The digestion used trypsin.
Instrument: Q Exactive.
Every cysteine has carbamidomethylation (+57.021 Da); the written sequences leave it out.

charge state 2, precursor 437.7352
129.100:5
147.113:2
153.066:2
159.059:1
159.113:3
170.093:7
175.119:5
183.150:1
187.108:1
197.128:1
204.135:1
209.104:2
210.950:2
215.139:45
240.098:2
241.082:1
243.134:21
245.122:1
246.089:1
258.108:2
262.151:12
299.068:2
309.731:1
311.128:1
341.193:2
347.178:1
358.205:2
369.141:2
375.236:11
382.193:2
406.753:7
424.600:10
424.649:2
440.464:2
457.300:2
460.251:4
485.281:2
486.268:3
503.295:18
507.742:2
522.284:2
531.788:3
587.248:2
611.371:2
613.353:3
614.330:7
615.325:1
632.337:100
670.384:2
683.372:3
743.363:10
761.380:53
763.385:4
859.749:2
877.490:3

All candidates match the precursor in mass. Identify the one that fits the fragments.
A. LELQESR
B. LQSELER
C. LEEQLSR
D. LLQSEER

C, LEEQLSR. Matched b and y fragment ions: 5 for A, 2 for B, 7 for C and 2 for D.

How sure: firm, 99%
Ions assigned: 175.119: y1, 215.139: a2, 240.098: int EQ-H2O, 243.134: b2, 245.122: y2-NH3, 258.108: int EQ, 262.151: y2, 358.205: y3-NH3, 375.236: y3, 485.281: y4-H2O, 486.268: y4-NH3, 503.295: y4, 614.330: y5-H2O, 632.337: y5, 743.363: y6-H2O, 761.380: y6